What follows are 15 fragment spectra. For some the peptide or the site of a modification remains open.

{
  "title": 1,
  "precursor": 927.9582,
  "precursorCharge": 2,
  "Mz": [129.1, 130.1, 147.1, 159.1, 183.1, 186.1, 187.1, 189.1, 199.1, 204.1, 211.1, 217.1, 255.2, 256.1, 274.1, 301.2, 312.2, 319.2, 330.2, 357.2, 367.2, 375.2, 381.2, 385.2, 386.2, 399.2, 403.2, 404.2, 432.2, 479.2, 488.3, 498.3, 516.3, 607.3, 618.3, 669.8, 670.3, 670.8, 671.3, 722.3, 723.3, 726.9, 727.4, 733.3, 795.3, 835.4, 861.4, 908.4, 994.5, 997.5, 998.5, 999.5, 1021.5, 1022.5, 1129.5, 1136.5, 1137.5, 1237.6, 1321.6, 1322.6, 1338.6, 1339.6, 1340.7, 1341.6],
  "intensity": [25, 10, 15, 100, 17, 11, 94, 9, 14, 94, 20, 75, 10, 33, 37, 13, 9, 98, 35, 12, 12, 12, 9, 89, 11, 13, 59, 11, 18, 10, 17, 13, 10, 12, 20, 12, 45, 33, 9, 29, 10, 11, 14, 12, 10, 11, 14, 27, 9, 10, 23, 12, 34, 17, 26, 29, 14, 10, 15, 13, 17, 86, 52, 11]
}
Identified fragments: -
Possible identities: no peptide assigned

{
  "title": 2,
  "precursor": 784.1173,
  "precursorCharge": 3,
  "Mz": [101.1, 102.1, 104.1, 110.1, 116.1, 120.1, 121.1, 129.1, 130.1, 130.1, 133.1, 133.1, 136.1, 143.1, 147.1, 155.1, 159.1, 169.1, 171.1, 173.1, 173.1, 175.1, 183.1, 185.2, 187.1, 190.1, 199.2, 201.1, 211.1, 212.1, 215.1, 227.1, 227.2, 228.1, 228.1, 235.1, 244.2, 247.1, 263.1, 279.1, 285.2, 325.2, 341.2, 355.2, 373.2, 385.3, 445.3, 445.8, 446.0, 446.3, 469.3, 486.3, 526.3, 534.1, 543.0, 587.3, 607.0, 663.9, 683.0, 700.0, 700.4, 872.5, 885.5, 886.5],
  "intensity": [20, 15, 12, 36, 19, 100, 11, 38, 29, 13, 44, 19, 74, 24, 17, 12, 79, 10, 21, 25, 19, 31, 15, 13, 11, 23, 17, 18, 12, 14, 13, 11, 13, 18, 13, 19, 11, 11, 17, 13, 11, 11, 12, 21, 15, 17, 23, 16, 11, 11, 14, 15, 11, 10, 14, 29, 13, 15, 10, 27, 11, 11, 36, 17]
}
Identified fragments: -
Possible identities: not identified

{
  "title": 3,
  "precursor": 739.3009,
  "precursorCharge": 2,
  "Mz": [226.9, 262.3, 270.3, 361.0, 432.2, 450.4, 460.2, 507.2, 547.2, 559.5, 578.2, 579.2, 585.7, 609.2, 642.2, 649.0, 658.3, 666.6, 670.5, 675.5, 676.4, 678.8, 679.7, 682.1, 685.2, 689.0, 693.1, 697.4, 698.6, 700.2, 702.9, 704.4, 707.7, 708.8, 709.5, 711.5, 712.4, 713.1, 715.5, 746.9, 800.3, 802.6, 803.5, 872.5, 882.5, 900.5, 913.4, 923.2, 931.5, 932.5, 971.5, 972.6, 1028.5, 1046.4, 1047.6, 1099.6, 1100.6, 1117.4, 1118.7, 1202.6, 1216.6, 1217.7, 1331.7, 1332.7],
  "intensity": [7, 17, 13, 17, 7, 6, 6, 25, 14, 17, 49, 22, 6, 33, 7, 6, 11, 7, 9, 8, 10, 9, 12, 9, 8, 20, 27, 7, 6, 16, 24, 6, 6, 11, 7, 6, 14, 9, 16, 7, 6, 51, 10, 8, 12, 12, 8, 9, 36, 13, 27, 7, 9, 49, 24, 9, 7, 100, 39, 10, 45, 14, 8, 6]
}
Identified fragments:
  262.3 b2
  547.2 b5-H2O
  559.5 y8 2+
  609.2 y9 2+
  800.3 y5
  872.5 y7-H3PO4
  913.4 y6
  1117.4 y8
  1216.6 y9
  1217.7 y9 isotope
  1331.7 b10
  1332.7 b10 isotope
Possible identities: {"FNVFGIS[Phospho]S[Phospho]YRQ": "45%", "FNVFGISS[Phospho]Y[Phospho]RQ": "35%", "FNVFGIS[Phospho]SY[Phospho]RQ": "20%"}

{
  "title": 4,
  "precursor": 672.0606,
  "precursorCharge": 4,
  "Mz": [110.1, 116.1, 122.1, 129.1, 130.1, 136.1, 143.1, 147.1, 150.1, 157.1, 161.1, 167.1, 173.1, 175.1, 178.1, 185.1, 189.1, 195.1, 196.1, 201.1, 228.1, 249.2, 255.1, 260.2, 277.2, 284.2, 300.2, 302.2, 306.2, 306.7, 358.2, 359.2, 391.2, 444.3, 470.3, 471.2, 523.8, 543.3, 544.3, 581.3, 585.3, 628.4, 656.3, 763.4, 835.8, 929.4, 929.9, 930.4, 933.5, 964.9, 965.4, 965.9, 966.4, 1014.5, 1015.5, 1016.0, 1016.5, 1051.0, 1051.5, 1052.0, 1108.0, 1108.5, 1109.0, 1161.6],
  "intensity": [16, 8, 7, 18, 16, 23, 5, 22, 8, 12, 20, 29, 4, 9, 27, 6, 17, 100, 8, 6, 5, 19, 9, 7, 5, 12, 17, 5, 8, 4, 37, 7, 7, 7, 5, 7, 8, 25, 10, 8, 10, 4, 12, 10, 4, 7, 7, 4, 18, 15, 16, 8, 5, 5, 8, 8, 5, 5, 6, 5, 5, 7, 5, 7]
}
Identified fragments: -
Possible identities: unidentified

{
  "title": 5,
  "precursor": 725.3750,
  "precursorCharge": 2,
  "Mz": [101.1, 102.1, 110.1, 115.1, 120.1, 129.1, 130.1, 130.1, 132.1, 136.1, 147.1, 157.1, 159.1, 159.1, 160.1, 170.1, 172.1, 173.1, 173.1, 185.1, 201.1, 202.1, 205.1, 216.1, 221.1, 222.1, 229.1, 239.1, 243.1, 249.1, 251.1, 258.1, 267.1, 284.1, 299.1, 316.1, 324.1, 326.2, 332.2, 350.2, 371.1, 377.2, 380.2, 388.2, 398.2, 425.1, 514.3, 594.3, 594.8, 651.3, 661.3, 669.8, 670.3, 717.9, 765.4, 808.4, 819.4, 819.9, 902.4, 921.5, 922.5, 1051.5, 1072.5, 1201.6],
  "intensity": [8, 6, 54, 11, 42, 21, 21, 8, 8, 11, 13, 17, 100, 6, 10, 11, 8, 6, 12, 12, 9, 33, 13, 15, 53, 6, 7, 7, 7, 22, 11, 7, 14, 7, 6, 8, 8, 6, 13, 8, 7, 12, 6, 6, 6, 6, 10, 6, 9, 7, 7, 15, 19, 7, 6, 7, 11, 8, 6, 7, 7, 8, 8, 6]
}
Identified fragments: -
Possible identities: not identified

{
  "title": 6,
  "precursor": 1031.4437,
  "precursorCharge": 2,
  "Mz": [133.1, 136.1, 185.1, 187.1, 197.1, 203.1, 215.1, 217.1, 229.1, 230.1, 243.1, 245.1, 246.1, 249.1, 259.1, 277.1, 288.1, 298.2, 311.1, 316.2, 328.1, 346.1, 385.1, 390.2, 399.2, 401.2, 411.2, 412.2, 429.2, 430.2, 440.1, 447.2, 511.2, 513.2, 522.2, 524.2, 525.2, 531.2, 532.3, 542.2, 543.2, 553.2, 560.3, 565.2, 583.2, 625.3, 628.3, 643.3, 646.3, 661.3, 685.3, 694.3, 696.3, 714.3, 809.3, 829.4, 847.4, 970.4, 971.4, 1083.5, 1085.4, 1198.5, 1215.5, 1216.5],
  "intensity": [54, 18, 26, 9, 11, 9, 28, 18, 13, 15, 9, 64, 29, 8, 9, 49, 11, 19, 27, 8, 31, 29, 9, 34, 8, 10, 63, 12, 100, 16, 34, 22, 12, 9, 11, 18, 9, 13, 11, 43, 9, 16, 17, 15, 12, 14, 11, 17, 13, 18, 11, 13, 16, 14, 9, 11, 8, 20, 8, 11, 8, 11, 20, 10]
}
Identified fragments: -
Possible identities: not identified

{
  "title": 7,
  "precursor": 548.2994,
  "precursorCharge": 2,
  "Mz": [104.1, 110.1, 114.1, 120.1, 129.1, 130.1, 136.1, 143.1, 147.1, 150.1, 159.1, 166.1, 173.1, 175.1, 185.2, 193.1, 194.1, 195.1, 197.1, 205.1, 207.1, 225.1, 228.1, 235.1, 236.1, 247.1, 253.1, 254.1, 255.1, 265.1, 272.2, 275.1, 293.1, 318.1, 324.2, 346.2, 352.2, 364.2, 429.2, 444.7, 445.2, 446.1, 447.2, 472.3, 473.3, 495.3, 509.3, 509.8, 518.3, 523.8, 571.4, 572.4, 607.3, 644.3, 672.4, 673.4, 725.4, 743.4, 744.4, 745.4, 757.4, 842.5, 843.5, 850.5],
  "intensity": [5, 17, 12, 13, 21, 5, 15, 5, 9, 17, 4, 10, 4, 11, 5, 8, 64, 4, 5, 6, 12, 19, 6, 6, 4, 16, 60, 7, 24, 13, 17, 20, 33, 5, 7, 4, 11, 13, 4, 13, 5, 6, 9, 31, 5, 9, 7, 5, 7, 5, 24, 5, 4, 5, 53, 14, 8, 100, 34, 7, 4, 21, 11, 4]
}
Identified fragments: -
Possible identities: unassigned

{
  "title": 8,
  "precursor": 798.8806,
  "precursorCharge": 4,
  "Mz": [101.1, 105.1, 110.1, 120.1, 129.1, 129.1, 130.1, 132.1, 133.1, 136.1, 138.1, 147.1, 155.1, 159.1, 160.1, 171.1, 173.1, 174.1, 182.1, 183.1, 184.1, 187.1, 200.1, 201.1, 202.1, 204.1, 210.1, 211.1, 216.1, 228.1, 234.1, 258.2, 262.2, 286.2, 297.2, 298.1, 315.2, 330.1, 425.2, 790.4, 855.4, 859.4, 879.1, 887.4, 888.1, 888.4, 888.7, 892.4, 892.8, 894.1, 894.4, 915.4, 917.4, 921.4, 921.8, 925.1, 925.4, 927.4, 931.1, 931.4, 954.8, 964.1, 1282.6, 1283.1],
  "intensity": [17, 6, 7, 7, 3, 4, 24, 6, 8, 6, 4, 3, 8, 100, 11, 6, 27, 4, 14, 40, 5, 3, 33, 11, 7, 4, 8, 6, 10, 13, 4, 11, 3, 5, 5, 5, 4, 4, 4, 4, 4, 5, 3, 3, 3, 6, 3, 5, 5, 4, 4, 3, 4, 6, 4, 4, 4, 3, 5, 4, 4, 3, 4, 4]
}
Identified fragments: -
Possible identities: no reliable match

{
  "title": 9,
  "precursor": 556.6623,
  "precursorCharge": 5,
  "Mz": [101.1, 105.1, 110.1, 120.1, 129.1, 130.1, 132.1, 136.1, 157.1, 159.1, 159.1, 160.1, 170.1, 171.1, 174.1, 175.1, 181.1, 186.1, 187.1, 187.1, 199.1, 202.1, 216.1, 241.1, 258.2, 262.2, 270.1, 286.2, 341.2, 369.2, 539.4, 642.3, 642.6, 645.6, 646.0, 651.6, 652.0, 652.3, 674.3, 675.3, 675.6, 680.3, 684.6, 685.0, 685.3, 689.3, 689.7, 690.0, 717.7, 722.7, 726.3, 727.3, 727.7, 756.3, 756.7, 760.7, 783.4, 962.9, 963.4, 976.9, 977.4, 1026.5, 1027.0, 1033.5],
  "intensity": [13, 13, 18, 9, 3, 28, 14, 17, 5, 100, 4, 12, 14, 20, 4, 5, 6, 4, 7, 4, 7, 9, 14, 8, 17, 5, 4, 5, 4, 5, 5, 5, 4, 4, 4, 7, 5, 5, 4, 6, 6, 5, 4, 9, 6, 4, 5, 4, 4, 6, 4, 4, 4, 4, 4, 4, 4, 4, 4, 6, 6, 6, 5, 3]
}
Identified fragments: -
Possible identities: none found

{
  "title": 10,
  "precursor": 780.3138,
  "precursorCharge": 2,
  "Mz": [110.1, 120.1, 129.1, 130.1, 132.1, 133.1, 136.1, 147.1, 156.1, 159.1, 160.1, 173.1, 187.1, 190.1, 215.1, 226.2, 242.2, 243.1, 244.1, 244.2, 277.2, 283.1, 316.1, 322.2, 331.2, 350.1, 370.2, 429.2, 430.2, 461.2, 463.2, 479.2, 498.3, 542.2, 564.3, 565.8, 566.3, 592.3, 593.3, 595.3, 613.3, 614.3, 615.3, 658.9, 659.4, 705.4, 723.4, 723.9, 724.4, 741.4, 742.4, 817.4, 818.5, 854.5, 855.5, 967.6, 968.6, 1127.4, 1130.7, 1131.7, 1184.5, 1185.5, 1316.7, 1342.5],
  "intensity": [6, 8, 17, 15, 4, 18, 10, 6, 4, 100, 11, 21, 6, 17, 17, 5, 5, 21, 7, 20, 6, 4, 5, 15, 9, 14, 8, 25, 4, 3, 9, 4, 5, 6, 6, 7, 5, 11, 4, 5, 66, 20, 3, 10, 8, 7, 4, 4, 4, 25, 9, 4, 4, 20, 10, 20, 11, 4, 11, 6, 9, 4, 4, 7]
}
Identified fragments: -
Possible identities: unidentified

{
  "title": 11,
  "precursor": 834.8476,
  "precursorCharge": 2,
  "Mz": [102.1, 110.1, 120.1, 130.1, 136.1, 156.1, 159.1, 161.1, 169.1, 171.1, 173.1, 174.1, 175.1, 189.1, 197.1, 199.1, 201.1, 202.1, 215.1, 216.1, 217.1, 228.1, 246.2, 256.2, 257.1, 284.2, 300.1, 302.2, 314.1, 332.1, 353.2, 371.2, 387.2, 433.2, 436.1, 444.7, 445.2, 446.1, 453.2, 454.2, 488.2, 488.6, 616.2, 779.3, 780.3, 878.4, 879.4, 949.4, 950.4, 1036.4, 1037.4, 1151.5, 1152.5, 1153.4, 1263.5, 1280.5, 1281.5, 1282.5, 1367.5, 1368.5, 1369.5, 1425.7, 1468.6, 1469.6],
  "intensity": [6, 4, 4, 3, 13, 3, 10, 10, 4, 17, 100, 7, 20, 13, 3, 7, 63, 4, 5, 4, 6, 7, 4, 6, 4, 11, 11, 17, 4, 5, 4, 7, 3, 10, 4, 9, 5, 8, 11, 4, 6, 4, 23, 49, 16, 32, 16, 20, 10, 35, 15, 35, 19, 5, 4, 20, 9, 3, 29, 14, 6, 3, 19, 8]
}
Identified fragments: -
Possible identities: unidentified

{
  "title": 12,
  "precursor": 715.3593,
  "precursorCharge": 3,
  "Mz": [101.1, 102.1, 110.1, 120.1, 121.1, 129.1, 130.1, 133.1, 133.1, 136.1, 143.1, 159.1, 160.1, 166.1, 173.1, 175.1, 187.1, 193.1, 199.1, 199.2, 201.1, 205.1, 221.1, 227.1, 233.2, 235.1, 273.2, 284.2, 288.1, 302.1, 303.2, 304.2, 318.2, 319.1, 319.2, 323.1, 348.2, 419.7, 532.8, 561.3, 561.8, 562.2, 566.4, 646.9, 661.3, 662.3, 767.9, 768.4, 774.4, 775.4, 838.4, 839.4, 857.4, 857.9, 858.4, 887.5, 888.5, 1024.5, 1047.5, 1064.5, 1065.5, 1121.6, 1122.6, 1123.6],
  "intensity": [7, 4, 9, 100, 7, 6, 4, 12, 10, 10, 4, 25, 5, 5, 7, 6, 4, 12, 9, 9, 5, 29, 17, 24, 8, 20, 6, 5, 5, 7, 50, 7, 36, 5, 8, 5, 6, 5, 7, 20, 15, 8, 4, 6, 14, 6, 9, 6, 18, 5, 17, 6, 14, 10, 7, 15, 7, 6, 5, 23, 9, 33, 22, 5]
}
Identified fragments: -
Possible identities: no reliable match

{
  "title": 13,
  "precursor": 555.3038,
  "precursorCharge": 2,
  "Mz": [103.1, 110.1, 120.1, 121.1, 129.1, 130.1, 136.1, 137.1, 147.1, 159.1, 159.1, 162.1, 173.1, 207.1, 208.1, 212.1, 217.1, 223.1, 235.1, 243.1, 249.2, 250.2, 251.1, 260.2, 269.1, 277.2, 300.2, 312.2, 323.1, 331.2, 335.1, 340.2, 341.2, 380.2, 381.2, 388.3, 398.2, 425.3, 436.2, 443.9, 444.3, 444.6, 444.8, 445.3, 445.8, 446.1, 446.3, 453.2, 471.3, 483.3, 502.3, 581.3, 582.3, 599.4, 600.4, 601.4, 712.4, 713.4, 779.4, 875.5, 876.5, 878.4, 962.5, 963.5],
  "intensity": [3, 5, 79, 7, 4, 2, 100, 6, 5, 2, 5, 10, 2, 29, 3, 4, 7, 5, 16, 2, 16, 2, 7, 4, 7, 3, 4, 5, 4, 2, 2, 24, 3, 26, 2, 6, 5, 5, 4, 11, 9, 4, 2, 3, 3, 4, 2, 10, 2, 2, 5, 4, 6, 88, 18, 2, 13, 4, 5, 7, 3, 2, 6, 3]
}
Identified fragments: -
Possible identities: no confident match

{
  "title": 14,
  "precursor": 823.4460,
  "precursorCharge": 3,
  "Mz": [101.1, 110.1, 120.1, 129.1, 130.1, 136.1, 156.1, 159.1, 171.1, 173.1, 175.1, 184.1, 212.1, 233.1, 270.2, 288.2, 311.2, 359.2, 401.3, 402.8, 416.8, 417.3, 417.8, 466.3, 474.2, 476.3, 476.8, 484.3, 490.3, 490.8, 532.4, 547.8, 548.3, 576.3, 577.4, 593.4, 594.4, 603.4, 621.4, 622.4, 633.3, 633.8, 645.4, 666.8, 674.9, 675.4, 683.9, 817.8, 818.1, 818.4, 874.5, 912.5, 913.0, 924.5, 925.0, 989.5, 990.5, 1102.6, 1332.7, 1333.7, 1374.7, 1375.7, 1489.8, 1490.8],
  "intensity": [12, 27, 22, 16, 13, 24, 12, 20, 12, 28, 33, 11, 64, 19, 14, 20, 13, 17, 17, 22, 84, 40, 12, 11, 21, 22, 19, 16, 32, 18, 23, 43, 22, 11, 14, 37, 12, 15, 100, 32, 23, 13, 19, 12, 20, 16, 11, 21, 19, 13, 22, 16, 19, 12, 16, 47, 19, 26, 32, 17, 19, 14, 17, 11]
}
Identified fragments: -
Possible identities: unassigned

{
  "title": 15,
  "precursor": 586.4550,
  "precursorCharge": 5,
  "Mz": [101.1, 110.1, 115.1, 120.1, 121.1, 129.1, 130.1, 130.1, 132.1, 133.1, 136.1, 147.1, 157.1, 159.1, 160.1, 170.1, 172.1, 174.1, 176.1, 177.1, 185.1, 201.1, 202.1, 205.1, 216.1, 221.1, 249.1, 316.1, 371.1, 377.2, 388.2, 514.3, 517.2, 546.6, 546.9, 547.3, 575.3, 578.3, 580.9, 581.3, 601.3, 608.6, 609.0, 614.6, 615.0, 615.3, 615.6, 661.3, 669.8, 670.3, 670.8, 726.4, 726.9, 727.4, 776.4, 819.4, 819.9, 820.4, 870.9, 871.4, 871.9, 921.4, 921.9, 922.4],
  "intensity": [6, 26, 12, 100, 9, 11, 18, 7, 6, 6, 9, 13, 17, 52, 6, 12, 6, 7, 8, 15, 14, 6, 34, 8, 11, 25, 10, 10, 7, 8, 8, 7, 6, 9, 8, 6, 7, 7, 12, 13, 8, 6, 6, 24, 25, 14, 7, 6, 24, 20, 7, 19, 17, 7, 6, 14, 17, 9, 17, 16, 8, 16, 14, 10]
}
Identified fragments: -
Possible identities: no peptide assigned

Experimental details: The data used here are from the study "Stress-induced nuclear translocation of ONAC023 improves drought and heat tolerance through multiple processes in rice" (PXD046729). The sample originates from Oryza sativa. Seedlings crosslinked with EGS and formaldehyde, proteins extracted and immunoprecipitated with anti-FLAG magnetic beads, eluted, briefly run on SDS-PAGE, in-gel trypsin digestion; LC-MS/MS on Orbitrap Velos Pro. The data come from LTQ Orbitrap Velos. Low-resolution MS/MS; allow 0.5 m/z on fragment masses.